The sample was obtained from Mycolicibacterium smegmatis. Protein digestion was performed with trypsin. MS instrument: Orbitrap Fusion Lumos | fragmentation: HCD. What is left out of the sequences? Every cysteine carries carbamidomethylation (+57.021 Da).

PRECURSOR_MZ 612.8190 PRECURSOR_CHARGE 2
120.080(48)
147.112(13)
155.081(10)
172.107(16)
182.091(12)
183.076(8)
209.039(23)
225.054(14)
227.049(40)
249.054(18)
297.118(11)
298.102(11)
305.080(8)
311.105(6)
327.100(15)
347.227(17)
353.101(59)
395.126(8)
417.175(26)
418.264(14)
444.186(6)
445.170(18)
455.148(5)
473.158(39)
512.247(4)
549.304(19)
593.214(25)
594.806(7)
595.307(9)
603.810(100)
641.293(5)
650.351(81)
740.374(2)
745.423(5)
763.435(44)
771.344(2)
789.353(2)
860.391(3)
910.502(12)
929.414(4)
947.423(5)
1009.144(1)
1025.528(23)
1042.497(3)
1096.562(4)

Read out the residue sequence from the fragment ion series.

The precursor sits at m/z 612.8190 with charge 2+, so the neutral mass is 1223.623 Da.

Series: y; read from: C-terminus; start: water plus a proton (19.018):
y1 147.112: +128.094 = K
y3 347.227: +200.115 = possibly L/I + S, or T + V (order not shown)
y4 418.264: +71.037 = A
y5 549.304: +131.040 = M
y6 650.351: +101.047 = T
y7 763.435: +113.084 = L/I
y8 910.502: +147.067 = F
y9 1025.528: +115.026 = D
y10 1096.562: +71.034 = A
End of the y ladder to MH+: 128.07 = Q

Partial sequence: QADFLTMA[gap 200.115]K. Mass does not tell L from I, so L stands for either.

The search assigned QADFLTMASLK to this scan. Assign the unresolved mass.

The gap of 200.115 is SL, calculated 200.116.
Total: 1223.622 Da calculated, 1223.623 Da from the precursor.

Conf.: very strong, 99%
Interpreted peaks: 120.080 (Imm-F), 147.112 (y1), 172.107 (a2), 182.091 (b2-H2O), 183.076 (b2-NH3), 297.118 (b3-H2O), 298.102 (b3-NH3), 347.227 (y3), 418.264 (y4), 444.186 (b4-H2O), 445.170 (b4-NH3), 549.304 (y5), 603.810 (p-H2O^2+), 650.351 (y6), 745.423 (y7-H2O), 763.435 (y7), 789.353 (b7-H2O), 860.391 (b8-H2O), 910.502 (y8), 947.423 (b9-H2O), 1025.528 (y9), 1096.562 (y10)